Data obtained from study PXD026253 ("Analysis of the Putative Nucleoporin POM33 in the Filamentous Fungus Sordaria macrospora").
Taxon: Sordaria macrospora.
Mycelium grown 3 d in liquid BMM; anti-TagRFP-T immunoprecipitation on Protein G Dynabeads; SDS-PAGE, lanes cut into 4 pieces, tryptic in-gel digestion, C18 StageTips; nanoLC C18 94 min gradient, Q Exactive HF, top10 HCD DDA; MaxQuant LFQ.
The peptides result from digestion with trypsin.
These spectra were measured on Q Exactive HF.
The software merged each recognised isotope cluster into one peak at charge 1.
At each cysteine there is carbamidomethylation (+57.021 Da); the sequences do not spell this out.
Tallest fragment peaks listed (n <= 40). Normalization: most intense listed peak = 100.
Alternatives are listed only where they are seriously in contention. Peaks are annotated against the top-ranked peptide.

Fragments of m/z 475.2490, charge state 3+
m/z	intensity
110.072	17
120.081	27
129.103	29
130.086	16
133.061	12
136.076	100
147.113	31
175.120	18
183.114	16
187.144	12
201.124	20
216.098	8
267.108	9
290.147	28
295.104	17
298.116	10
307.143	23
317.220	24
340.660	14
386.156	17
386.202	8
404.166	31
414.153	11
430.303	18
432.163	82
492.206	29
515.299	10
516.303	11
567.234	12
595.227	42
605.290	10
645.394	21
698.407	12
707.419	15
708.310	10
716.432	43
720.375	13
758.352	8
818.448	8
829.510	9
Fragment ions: y1 = 147.113, y3 = 317.220, y4 = 430.303, y6 = 645.394, y7 = 716.432, y8 = 829.510, b2 = 295.104, b3 = 432.163, b4 = 595.227, b4^2 = 298.116, b5 = 708.310, y1-18 = 129.103, y1-17 = 130.086, b3-18 = 414.153, a2 = 267.108, a3 = 404.166, a4 = 567.234, SQ internal = 216.098, SQIG internal = 386.202, H immonium = 110.072, Y immonium = 136.076
Possible identities:
#1 (fo)-HEHYLASQIGIK (highly likely)
Modified residues: formylation on the N-terminus; Chemical formula: C64H98N18O19; Precursor mass error: -0.3 ppm; Matched intensity: 64%; Bond coverage: 8 of 11; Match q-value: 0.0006; Protein: Sterol 24-C-methyltransferase (SMACR_01214, A0A8S8ZPV5); Location: 119-130; Organism: Sordaria macrospora; Residues the ladder does not order: H1-E2, S7-Q8, G10-I11